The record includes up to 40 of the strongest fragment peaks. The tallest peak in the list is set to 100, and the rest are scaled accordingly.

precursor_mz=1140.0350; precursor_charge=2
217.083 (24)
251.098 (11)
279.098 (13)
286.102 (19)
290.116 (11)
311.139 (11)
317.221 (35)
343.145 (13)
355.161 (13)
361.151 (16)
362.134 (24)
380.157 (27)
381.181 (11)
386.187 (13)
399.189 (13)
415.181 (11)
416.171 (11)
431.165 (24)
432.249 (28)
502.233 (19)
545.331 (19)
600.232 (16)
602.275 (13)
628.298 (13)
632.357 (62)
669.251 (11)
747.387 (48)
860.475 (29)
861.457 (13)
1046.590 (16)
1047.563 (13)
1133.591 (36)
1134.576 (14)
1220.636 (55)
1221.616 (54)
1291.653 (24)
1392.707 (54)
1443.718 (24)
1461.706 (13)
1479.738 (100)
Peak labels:
* 317.221 = y3+
* 432.249 = y4+
* 545.331 = y5+
* 632.357 = y6+
* 747.387 = y7+
* 860.475 = y8+
* 1133.591 = y10+
* 1220.636 = y11+
* 1291.653 = y12+
* 1392.707 = y13+
* 1479.738 = y14+
* 600.232 = b5+
* 1461.706 = y14-H2O+
* 669.251 = b6-H2O+
* 217.083 = internal DT
* 279.098 = internal YD
* 361.151 = internal SSW
* 502.233 = internal SWLD
Suggested sequence: GYYDTSISTASSWLDSIDGLK - 99%
Formula: C101H151N23O37 | Error: -3.8 ppm | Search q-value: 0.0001 | Order not fixed by the main ion series: G1-T5, S6-I7, S12-W13, G19-K21

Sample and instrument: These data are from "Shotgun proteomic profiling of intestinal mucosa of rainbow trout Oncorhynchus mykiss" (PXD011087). The specimen is from Oncorhynchus mykiss. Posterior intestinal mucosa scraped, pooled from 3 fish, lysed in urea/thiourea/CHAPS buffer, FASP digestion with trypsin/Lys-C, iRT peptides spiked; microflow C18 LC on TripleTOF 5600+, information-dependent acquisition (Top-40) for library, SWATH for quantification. Conditions of this sample: material: posterior intestinal mucosa; treatment: mock exposure (sterile tryptic soya broth); time: 3 days post exposure; extract: FASP tryptic digest. Proteins were proteolysed with trypsin. The experiment used TripleTOF 5600 as its mass spectrometer.